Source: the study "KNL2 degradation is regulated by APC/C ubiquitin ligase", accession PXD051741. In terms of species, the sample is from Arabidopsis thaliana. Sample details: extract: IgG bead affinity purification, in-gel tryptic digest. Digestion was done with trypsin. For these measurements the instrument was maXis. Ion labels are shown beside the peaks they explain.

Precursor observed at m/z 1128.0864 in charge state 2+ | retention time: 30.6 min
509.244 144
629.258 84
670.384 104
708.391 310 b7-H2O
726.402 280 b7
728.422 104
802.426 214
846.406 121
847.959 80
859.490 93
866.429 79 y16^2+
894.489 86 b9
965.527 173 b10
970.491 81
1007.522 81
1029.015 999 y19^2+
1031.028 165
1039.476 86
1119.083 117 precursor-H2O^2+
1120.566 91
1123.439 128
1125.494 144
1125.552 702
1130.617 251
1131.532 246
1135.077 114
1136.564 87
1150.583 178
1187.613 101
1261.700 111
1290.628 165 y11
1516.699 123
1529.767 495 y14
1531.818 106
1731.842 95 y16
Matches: {"VVPVETTPAAPVTTETKEEEK": "90%"}
PTMs: none
Calculated mass: 2254.1580 Da
Precursor mass error: +0.1 ppm
Neutral mass: 2254.158 Da
Stretches of unproven order: P3-E5, P8-A9, P11-K21